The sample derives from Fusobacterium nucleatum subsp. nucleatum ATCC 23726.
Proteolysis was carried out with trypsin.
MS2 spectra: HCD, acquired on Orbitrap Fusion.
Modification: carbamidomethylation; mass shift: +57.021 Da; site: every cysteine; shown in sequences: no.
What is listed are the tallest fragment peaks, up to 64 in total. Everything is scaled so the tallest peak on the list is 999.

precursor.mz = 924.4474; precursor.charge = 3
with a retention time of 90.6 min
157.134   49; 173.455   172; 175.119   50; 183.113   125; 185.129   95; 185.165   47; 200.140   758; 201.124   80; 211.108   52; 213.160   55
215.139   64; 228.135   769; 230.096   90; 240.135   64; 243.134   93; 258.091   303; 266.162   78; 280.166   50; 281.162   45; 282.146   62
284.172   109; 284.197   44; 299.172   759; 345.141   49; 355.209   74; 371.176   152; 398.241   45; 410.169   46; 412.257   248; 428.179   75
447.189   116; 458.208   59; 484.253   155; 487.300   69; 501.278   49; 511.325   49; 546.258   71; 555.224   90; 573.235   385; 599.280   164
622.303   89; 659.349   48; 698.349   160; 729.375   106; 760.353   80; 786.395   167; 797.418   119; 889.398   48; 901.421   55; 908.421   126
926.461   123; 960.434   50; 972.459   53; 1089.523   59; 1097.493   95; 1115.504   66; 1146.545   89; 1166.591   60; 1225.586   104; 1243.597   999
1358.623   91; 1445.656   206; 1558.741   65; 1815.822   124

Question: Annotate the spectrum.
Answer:
* 284.172 = y2
* 355.209 = y3
* 484.253 = y4
* 599.280 = y5
* 698.349 = y6
* 797.418 = y7
* 926.461 = y8
* 1089.523 = y9
* 1146.545 = y10
* 1243.597 = y11
* 622.303 = y11++
* 1358.623 = y12
* 1445.656 = y13
* 1558.741 = y14
* 1815.822 = y16
* 908.421 = y16++
* 228.135 = b2
* 299.172 = b3
* 412.257 = b4
* 511.325 = b5
* 266.162 = y2-H2O
* 1225.586 = y11-H2O
* 211.108 = b2-NH3
* 281.162 = b3-H2O
* 282.146 = b3-NH3
* 200.140 = a2
* 157.134 = int. IA-CO
* 183.113 = int. VT-H2O
* 185.129 = int. IA
* 185.165 = int. LV-CO
* 201.124 = int. VT
* 213.160 = int. LV
* 230.096 = int. PC-CO
* 258.091 = int. PC
* 284.197 = int. ALV
* 345.141 = int. TDAG
* 371.176 = int. PCI
* 447.189 = int. PGYE
* 458.208 = int. PCIS
* 546.258 = int. PGYEV
* 573.235 = int. PCISD

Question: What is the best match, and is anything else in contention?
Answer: NIALVTDAGTPCISDPGYEVVDEAHK
Certainty: 0.99

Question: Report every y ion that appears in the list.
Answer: y2, y3, y4, y5, y6, y7, y8, y9, y10, y11, y12, y13, y14 and y16.